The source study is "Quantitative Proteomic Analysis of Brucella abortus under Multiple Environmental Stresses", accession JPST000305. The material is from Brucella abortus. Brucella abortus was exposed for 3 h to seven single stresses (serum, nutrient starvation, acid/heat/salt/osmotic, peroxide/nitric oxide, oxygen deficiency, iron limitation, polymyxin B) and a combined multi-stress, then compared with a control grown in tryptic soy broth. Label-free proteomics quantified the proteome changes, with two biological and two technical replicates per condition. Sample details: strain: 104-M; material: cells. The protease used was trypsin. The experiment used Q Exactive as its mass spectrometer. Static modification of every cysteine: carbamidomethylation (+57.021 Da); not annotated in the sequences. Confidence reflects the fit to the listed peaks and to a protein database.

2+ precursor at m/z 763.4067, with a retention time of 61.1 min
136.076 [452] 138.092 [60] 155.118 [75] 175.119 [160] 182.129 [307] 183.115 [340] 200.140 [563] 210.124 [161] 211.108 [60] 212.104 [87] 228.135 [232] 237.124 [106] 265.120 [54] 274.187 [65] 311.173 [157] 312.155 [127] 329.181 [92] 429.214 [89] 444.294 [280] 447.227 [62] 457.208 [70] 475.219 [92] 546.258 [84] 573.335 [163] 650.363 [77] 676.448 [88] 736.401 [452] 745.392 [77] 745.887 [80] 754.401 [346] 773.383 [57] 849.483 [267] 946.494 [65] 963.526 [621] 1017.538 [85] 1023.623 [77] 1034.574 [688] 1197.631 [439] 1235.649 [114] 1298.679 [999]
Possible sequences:
  QVTYANLYEGLVR, probability 0.99
Modified residues: none | Theoretical neutral mass: 1524.7936 Da | Precursor mass error: +3.4 ppm | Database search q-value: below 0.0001 | Protein: ABC transporter, periplasmic substrate-binding protein (BruAb2_0952, Q576V0) | Residues: 50-62 | Taxon: Brucella abortus | Order not shown by the fragments: Q1-V2, G10-L11
Peak annotations: [(136.076, "immonium Y"), (175.119, "y1"), (200.140, "a2"), (210.124, "b2-H2O"), (211.108, "b2-NH3"), (228.135, "b2"), (237.124, "int TY-CO"), (265.120, "int TY"), (274.187, "y2"), (311.173, "b3-H2O"), (312.155, "b3-NH3"), (329.181, "b3"), (444.294, "y4"), (475.219, "b4-NH3"), (546.258, "b5-NH3"), (573.335, "y5"), (736.401, "y6"), (754.401, "precursor-H2O++"), (773.383, "b7-NH3"), (849.483, "y7"), (946.494, "y8-NH3"), (963.526, "y8"), (1017.538, "y9-NH3"), (1034.574, "y9"), (1197.631, "y10"), (1298.679, "y11")]